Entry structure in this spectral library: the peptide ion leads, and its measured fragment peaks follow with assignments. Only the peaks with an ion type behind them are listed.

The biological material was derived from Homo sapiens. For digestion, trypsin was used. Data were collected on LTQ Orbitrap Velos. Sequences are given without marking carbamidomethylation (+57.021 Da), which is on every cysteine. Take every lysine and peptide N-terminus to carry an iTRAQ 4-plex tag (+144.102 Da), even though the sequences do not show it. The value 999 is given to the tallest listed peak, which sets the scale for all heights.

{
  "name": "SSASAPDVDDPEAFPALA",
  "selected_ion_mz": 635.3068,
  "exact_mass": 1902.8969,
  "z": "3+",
  "moz": [120.081, 141.102, 169.097, 185.092, 199.108, 203.139, 213.087, 227.103, 232.141, 245.128, 282.182, 298.140, 312.155, 316.167, 319.173, 342.130, 362.216, 371.229, 390.211, 413.167, 427.182, 459.232, 477.243, 520.284, 530.269, 542.209, 548.280, 613.300, 760.360, 859.429, 1089.480],
  "rel": [299, 218, 497, 61, 117, 376, 459, 511, 59, 98, 235, 526, 73, 134, 67, 86, 65, 324, 301, 74, 165, 445, 422, 101, 868, 267, 999, 156, 676, 91, 126],
  "annotation": ["immonium F", "int AP-CO", "int AP", "int PD-CO", "int PE-CO", "y_2", "int PD", "int PE", "b_1", "int FP", "int PAL", "int PEA", "int PDV", "int AFP", "b_2", "int DPE", "a_3", "y_4", "b_3", "int DPEA", "int PDVD", "b_4-H2O", "b_4", "a_5", "b_5-H2O", "int PDVDD", "b_5", "int PEAFPA", "b_7", "b_8", "b_10"]
}
ID confidence: firm

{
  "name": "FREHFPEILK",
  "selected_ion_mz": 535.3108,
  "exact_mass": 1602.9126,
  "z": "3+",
  "moz": [110.071, 120.081, 199.108, 227.103, 291.216, 357.695, 372.243, 404.299, 431.228, 448.280, 479.756, 517.384, 529.640, 529.974, 544.276, 560.295, 577.322, 628.416, 646.427, 686.386, 697.355, 714.382, 743.479, 833.456, 861.449],
  "rel": [239, 849, 397, 875, 798, 220, 170, 802, 414, 119, 132, 999, 95, 144, 420, 164, 213, 237, 578, 312, 175, 889, 912, 586, 379],
  "annotation": ["immonium H", "immonium F", "int PE-CO", "int PE", "y_1", "b_4++", "y_5++", "y_2", "b_5++", "b_2", "b_6++", "y_3", "precursor-NH3+++", "precursor-NH3+++ iso1", "b_7++", "b_3-NH3", "b_3", "y_4-H2O", "y_4", "a_4", "b_4-NH3", "b_4", "y_5", "a_5", "b_5"]
}
ID confidence: firm